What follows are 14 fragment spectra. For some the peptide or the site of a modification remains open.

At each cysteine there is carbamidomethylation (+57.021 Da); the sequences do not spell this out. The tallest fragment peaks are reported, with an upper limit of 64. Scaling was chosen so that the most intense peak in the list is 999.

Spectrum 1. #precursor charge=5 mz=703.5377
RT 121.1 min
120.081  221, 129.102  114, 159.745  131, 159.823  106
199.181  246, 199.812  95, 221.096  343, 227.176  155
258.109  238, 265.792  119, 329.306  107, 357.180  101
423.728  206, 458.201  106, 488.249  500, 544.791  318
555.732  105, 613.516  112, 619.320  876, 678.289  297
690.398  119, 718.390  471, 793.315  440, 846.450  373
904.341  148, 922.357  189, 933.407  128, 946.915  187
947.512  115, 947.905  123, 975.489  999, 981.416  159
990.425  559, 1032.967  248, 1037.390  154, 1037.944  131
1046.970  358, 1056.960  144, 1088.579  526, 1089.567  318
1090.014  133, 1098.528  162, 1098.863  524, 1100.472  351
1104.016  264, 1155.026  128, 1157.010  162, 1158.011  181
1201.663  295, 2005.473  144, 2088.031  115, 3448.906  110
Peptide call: DRSLFVQELLLSTLVREESSSSDEDDRGEMA [probable, 90%]
Explained peaks: y2 221.096; y6 678.289; y7 793.315; y8 922.357; y9 1037.390; y19++ 1056.960; y20++ 1100.472; y21++ 1157.010; b5 619.320; b6 718.390; b7 846.450; b7++ 423.728; b8 975.489; b8++ 488.249; b9 1088.579; b9++ 544.791; b10 1201.663; b29+++ 1098.528; y8-H2O 904.341; a6 690.398; internal LL-CO 199.181; internal LL 227.176; internal QE 258.109; internal VQE 357.180; internal DRGE 458.201; immonium F 120.081; b29+++ M+1 1098.863

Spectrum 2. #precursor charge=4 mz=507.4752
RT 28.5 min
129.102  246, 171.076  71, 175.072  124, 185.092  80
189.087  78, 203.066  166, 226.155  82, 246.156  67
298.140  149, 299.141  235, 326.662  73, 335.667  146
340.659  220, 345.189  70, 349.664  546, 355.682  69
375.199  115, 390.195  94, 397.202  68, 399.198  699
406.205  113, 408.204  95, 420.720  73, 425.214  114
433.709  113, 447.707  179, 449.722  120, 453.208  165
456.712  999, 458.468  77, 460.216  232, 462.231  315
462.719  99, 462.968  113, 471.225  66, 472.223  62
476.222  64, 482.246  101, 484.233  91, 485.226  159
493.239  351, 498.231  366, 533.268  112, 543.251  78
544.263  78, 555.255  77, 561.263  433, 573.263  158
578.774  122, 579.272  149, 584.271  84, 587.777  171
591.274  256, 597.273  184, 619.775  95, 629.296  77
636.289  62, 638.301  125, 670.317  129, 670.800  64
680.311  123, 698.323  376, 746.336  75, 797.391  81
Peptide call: DPKMSETERQSM(+15.99)ESERA [probable, 90%]
Explained peaks: y2 246.156; y3 375.199; y4 462.231; y5 591.274; y9++ 555.255; y10++ 619.775; b4 472.223; y5-H2O 573.263; y10-CH4SO++ 587.777; b11-H2O++ 636.289; a2 185.092

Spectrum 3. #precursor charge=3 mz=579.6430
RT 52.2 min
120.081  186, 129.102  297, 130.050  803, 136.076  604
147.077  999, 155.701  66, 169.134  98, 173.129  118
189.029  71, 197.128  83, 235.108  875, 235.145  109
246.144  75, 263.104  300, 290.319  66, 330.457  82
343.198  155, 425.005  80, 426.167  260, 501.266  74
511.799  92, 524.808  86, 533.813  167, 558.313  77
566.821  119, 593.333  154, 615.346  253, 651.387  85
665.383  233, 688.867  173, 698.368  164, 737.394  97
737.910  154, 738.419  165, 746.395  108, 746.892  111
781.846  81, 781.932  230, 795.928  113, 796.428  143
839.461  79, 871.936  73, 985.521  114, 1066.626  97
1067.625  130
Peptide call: DFYVKVKRCPTPVQ [probable, 90%]
Explained peaks: y1 147.077; y2 246.144; y3 343.198; y8 985.521; y12++ 737.910; b2 263.104; b3 426.167; b12++ 746.395; b13++ 795.928; y1-NH3 130.050; b11-H2O++ 688.867; b12-H2O++ 737.394; a2 235.108; internal PV-CO 169.134; internal PV 197.128; immonium F 120.081; immonium Y 136.076; y12++ M+1 738.419; b12++ M+1 746.892; b13++ M+1 796.428

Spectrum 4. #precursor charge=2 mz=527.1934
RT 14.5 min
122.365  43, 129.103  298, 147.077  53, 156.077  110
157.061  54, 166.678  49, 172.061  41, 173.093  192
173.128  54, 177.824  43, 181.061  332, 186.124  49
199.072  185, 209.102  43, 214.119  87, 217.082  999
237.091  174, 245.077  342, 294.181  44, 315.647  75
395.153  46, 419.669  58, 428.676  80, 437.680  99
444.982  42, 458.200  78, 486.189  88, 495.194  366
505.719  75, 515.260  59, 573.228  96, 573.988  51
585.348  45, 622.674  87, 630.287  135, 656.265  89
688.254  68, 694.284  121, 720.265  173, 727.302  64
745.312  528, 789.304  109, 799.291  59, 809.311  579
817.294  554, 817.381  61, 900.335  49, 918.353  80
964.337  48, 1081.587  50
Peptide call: DEDDRGEM(+15.99)A [secure, 99%]
Explained peaks: y2 237.091; y6 694.284; y7 809.311; b2 245.077; b6 688.254; b7 817.294; b8 964.337; y2-CH4SO 173.093; y5-CH4SO 515.260; y6-CH4SO 630.287; y7-CH4SO 745.312; b7-H2O 799.291; b8-CH4SO 900.335; a2 217.082; a7 789.304; prec-CH4SO++ 495.194; internal DRGE 458.200

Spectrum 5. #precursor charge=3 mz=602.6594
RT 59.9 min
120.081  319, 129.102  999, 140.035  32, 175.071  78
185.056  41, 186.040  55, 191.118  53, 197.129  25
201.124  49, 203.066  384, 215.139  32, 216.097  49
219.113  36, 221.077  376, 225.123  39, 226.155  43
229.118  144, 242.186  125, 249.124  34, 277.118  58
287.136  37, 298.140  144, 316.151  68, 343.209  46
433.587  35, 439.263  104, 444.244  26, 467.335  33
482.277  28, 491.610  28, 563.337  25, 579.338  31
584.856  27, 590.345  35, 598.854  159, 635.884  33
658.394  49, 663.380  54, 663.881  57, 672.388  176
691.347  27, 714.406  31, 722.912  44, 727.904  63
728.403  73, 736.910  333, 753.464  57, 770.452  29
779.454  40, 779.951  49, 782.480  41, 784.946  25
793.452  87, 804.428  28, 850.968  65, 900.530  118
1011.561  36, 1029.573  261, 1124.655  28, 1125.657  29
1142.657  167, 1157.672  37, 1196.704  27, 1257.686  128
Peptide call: DSLKPKLKSQAFELDS [secure, 99%]
Explained peaks: y2 221.077; b2 203.066; b3 316.151; b4 444.244; b7 782.480; b10 1125.657; b10++ 563.337; b11 1196.704; b11++ 598.854; b12++ 672.388; b13++ 736.910; b14++ 793.452; b15++ 850.968; b2-H2O 185.056; b3-H2O 298.140; b11-NH3++ 590.345; b12-H2O++ 663.380; b12-NH3++ 663.881; b13-H2O++ 727.904; b13-NH3++ 728.403; b14-NH3++ 784.946; a2 175.071; internal AF-CO 191.118; internal SL 201.124; internal SQ 216.097; internal AF 219.113; internal KP 226.155; internal LD 229.118; internal LK 242.186; internal FE-CO 249.124; internal FE 277.118; internal SQA 287.136; internal LKPK 467.335; immonium F 120.081

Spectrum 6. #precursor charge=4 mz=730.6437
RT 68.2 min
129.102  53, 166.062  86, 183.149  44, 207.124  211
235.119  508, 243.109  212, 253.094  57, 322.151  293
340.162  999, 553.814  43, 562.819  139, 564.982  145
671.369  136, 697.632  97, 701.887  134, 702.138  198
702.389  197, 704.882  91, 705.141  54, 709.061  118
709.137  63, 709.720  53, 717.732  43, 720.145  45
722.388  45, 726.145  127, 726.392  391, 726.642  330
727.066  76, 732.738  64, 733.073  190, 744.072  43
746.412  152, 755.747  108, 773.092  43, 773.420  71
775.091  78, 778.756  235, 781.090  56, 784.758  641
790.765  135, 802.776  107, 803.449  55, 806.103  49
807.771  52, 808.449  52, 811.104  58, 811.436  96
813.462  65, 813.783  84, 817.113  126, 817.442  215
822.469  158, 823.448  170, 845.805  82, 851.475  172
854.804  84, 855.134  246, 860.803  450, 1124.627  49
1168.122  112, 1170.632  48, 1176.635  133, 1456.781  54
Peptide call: DKRPRRSLDSPRLDGYVLASSPIPHS [probable, 90%]
Explained peaks: y2 243.109; y3 340.162; y11 1170.632; y25++++ 701.887; b9 1124.627; b9++ 562.819; b14+++ 564.982; b17+++ 671.369; b18+++ 709.061; b19+++ 732.738; b21+++ 790.765; b23+++ 860.803; y3-H2O 322.151; b9-H2O++ 553.814; b21-H2O++ 1176.635; prec-H2O++++ 726.145; prec-NH3++++ 726.392; y25++++ M+1 702.138; y25++++ M+2 702.389; prec-NH3++++ M+1 726.642

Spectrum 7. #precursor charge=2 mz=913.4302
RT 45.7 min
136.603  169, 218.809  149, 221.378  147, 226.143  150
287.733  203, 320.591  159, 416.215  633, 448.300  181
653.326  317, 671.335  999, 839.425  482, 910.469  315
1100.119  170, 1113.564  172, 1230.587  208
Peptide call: ATSGGEEAAAAAPAPGTPATGA [uncertain, 60%]
Explained peaks: y5 416.215; y8 671.335; y10 839.425; y11 910.469; y8-H2O 653.326

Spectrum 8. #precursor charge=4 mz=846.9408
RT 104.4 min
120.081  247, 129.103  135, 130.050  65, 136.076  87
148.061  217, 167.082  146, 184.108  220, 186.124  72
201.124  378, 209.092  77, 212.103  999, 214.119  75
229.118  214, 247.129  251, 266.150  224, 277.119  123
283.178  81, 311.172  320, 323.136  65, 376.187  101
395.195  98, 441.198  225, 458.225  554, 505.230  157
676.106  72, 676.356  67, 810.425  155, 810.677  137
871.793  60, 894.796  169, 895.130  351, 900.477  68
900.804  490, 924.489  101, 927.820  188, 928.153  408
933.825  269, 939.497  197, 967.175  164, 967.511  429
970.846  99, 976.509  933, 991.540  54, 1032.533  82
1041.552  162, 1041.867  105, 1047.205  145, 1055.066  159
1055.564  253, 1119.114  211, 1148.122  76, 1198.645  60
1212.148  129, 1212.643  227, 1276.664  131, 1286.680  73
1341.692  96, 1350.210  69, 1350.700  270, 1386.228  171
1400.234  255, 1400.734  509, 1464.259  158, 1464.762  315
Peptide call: DIFEWKTSMLKRYETLARTTAASVQPNVE [probable, 90%]
Explained peaks: y1 148.061; y2 247.129; y4 458.225; b2 229.118; b3 376.187; b4 505.230; b22+++ 871.793; b23++ 1350.700; b23+++ 900.804; b24++ 1400.234; b24+++ 933.825; b25++ 1464.259; b25+++ 976.509; y1-H2O 130.050; y4-NH3 441.198; b23-H2O++ 1341.692; a2 201.124; internal PNV 311.172; immonium F 120.081; immonium Y 136.076; b24++ M+1 1400.734; b25++ M+1 1464.762

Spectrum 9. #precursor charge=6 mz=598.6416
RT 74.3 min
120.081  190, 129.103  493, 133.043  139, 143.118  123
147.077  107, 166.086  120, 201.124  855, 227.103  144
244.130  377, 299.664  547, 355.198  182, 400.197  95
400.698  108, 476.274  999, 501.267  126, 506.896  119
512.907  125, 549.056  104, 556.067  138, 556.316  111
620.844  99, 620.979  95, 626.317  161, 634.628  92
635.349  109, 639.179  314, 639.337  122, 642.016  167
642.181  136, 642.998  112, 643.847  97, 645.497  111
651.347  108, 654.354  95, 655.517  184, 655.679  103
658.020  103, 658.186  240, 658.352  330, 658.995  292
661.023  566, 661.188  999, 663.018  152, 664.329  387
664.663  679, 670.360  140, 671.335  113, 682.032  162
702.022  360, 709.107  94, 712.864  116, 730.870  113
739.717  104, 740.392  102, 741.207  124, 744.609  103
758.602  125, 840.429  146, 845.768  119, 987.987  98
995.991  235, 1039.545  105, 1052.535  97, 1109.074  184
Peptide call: DRVYHQLM(+15.99)GHRPQLENLLCKVNEAAPEKPQ [probable, 90%]
Explained peaks: y1 147.077; y2 244.130; y4 501.267; y5++ 299.664; y7 740.392; b5 671.335; b6++ 400.197; b15+++ 626.317; b16++ 995.991; b16+++ 664.329; b17++ 1052.535; b17+++ 702.022; b18++ 1109.074; b18+++ 739.717; y2-NH3 227.103; y3-NH3 355.198; y6-H2O 651.347; immonium C(cam) 133.043; b16+++ M+1 664.663

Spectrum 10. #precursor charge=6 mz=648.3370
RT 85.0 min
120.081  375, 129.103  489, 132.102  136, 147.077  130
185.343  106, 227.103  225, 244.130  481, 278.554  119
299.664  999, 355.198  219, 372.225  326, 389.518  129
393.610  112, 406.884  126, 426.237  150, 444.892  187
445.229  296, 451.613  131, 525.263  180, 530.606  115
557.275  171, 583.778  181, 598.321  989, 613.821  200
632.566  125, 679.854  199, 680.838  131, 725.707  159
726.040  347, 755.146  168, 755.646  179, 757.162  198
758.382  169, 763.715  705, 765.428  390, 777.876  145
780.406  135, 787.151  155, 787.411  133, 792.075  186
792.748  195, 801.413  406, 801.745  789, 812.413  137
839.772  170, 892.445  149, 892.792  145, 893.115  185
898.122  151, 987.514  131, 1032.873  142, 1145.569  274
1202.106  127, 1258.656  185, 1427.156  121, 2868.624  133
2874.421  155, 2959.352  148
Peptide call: DKADRVYHQLMGHRPQLENLLCKVNEAAPEKPQ [probable, 90%]
Explained peaks: y1 147.077; y3 372.225; y5 598.321; y5++ 299.664; b2 244.130; b9++ 557.275; b10++ 613.821; b18+++ 725.707; b19+++ 763.715; b20+++ 801.413; b22+++ 892.445; y3-NH3 355.198; b2-NH3 227.103; internal APEK 426.237; b18+++ M+1 726.040; b20+++ M+1 801.745

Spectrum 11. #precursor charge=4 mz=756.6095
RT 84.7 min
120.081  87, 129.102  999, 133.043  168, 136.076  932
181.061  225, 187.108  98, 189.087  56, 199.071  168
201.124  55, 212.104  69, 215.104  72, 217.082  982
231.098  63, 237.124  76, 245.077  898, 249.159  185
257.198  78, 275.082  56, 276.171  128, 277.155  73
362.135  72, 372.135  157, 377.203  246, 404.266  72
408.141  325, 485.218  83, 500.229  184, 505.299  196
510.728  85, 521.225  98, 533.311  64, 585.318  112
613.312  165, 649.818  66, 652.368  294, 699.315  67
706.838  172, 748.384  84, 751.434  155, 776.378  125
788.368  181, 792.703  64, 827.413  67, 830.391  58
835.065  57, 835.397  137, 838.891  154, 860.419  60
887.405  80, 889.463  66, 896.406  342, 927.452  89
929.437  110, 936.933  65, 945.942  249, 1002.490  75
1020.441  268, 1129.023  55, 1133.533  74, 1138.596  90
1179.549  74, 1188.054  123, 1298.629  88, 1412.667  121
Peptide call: DEYIKPNCIVDTYNCCNLVFKKET [probable, 90%]
Explained peaks: y3 377.203; y4 505.299; y5 652.368; y6 751.434; y9 1138.596; y10 1298.629; y10++ 649.818; y11 1412.667; y11++ 706.838; y12++ 788.368; y13++ 838.891; y14++ 896.406; y15++ 945.942; y16++ 1002.490; y19++ 1188.054; y20+++ 835.065; b2 245.077; b3 408.141; b4 521.225; b7 860.419; b8 1020.441; b8++ 510.728; b9 1133.533; y2-H2O 231.098; y13-NH3++ 830.391; y14-H2O++ 887.405; y15-H2O++ 936.933; y19-NH3++ 1179.549; a2 217.082; internal VD-CO 187.108; internal PN 212.104; internal VD 215.104; internal YI-CO 249.159; internal KK 257.198; internal NC 275.082; internal FK 276.171; internal YI 277.155; internal PNC 372.135; internal FKK 404.266; internal PNCI 485.218; internal KPNC 500.229; internal FKKE 533.311; internal PNCIVD 699.315; immonium F 120.081; immonium C(cam) 133.043; immonium Y 136.076; y20+++ M+1 835.397

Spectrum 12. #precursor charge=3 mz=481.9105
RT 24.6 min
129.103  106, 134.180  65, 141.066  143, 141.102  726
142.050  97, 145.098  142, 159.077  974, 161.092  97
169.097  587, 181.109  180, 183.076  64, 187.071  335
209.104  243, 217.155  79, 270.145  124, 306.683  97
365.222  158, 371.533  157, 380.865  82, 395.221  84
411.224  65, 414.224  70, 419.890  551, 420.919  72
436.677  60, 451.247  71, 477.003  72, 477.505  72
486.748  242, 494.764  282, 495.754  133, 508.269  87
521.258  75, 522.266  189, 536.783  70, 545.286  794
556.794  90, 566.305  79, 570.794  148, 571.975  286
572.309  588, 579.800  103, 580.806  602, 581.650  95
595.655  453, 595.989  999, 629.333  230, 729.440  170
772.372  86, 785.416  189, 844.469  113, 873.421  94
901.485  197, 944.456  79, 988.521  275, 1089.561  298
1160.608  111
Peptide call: DAPATSGDNNRKVV [secure, 99%]
Explained peaks: y2 217.155; y6 729.440; y6++ 365.222; y7 844.469; y8 901.485; y8++ 451.247; y9 988.521; y9++ 494.764; y10 1089.561; y10++ 545.286; y11 1160.608; y11++ 580.806; y12++ 629.333; y12+++ 419.890; b2 187.071; y7-NH3++ 414.224; a2 159.077; internal PAT 270.145

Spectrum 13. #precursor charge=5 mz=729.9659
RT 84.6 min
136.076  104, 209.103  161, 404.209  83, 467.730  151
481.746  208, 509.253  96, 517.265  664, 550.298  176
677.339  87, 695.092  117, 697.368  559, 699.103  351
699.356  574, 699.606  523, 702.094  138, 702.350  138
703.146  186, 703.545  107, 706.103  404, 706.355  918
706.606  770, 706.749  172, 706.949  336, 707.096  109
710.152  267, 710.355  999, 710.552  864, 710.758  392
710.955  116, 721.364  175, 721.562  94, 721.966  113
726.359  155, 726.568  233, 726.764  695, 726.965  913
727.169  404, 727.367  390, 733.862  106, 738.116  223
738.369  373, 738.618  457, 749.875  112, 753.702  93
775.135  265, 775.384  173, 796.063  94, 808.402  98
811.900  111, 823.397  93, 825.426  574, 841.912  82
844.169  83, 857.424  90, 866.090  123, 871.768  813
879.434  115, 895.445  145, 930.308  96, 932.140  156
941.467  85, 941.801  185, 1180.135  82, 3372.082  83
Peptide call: TNRRYESVQSYLFNNRNNKIDAHQFFERV [uncertain, 60%]
Explained peaks: y4 550.298; y5 697.368; y6 825.426; y7++ 481.746; y8++ 517.265; b21+++ 871.768; b22+++ 895.445; y6-NH3 808.402; y6-H2O++ 404.209; prec-H2O^5 726.359; prec-NH3^5 726.568; immonium Y 136.076; prec-NH3^5 M+1 726.764; prec-NH3^5 M+2 726.965; prec-NH3^5 M+3 727.169

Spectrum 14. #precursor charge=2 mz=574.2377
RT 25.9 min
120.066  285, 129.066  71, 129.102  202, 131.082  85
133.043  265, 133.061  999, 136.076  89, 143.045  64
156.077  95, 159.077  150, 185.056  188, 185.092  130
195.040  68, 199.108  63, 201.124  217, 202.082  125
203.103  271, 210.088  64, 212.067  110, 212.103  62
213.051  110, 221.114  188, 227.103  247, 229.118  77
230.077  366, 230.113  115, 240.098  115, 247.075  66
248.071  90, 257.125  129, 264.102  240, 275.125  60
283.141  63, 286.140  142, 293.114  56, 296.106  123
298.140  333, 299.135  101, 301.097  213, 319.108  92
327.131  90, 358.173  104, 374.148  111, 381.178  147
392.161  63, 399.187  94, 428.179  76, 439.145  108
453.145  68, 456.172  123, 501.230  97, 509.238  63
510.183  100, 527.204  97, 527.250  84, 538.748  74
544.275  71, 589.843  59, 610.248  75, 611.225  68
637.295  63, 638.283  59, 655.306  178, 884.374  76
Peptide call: DNPEATQQMN [secure, 99%]
Explained peaks: y1 133.061; y2 264.102; y3 392.161; b2 230.077; b3 327.131; b4 456.172; b5 527.204; b8 884.374; y2-NH3 247.075; y3-H2O 374.148; b2-H2O 212.067; b2-NH3 213.051; b4-NH3 439.145; b5-NH3 510.183; b6-H2O 610.248; b6-NH3 611.225; a2 202.082; a3 299.135; a4 428.179; internal PEA 298.140; internal TQQ 358.173; internal PEAT 399.187; internal PEATQ 527.250; internal PEATQQ 655.306

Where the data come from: Protease for the digest: Asp-N. Mass spectrometer: Orbitrap Exploris 480. Fragmentation method: HCD.